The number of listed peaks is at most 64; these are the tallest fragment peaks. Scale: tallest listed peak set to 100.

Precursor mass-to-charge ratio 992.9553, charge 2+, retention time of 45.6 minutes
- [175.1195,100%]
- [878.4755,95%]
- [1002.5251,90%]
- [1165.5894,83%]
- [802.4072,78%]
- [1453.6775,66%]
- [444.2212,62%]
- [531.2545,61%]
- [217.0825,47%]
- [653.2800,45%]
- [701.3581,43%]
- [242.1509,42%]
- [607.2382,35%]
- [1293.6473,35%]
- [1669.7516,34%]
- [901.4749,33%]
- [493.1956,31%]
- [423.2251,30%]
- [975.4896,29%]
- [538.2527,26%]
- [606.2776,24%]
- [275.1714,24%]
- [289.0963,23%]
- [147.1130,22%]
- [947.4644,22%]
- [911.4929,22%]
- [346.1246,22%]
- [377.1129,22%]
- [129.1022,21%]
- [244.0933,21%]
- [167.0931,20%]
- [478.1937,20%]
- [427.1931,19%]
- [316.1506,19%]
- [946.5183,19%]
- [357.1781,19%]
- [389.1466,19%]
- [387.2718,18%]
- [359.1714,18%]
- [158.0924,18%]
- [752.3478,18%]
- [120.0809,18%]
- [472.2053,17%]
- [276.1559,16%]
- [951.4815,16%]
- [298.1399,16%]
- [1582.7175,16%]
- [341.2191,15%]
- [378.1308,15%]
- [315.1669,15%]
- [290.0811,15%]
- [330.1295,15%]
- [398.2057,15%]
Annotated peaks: 175.1195 y1 +R, 444.2212 y4 +PGD, 531.2545 y5 +S, 701.3581 y7 +GL, 802.4072 y8 +T, 901.4749 y9 +V, 1002.5251 y10 +T, 1165.5894 y11 +Y, 1293.6473 y12 +Q, 1453.6775 y13 +C[+57.0215], 1582.7175 y14 +E, 1669.7516 y15 +S, 217.0825 b2 +TD, 316.1506 b3 +V, 158.0924 y1-17, 427.1931 y4-17, 298.1399 b3-18, 289.0963 C[+57.0215]Q internal, 290.0811 EC[+57.0215] internal, 377.1129 SEC[+57.0215] internal
Peptide call: TDVSEC[+57.0215]QYTVTGLSPGDR
Match confidence: very high, 99%
Modifications: carbamidomethylation on C6 | Theoretical neutral mass: 1983.8844 Da | Precursor error: +5.9 ppm | Explained intensity: 52% | Bonds covered: 13 of 17 | Protein's organism: Homo sapiens | Measured neutral mass: 1983.896 Da | Order not shown by the fragments: T1-D2, G12-L13, P15-D17

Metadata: The biological source of the sample is Homo sapiens. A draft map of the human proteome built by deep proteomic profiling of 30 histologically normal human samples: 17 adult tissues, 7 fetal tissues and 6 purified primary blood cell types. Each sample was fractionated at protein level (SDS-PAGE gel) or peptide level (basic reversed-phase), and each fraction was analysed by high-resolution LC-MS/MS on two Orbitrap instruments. Sample details: clinical group: histologically normal; time: adult; material: heart; extract: basic reversed-phase peptide fractionation; method: basic reversed-phase fractionation, LTQ Orbitrap Elite; fraction: 19. Fragmentation by HCD.